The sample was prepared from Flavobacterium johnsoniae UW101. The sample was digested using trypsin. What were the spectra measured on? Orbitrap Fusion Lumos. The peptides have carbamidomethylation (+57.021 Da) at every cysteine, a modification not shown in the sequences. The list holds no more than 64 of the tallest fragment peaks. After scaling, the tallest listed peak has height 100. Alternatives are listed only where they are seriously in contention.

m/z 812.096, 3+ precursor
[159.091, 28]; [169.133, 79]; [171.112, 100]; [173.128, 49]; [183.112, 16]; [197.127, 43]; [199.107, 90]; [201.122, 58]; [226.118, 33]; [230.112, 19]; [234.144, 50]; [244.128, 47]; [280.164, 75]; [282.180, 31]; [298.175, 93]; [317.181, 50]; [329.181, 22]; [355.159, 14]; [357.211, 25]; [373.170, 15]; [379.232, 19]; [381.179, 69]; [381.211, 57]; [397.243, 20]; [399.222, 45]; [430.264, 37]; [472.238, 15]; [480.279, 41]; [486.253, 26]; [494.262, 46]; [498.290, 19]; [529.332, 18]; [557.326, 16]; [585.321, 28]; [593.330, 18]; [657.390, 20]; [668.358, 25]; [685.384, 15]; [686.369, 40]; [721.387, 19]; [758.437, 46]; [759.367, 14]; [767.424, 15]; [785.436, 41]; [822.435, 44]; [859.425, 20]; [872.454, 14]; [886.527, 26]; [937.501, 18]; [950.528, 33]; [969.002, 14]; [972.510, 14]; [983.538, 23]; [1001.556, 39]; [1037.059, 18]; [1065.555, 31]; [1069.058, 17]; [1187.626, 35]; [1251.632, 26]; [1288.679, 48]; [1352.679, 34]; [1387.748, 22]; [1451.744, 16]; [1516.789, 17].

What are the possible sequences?
TPVTVIDKEVTWDKTQVIM[+15.9949]SK
Posterior probability: 0.99

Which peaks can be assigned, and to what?
171.112: a2
298.175: b3
199.107: b2
169.133: int PV-CO
280.164: b3-H2O
381.179: y3
201.122: int VT
381.211: b4-H2O
317.181: y3-CH4SO
234.144: y2
173.128: int VT-CO
1288.679: y11-CH4SO
244.128: int DK
494.262: y4
758.437: y7-CH4SO
399.222: b4
822.435: y7
197.127: int PV
480.279: b5-H2O
1001.556: y9-CH4SO
430.264: y4-CH4SO
1352.679: y11
950.528: y8
1065.555: y9
159.091: imm. W
1251.632: y10
886.527: y8-CH4SO
486.253: int IDKE
357.211: int IDK
983.538: b9
1387.748: y12-CH4SO
329.181: int TQV
397.243: int PVTV
657.390: y6-CH4SO
498.290: b5
230.112: int TQ
721.387: y6
529.332: y5-CH4SO
1037.059: y18-CH4SO++
593.330: y5
1069.058: y18++
1516.789: y13-CH4SO
1451.744: y12
183.112: int VT-H2O
472.238: int DKEV
373.170: int DKE
969.002: y16++
355.159: int DKE-H2O

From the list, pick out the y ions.
y2, y3, y4, y5, y6, y7, y8, y9, y10, y11, y12, y16 and y18.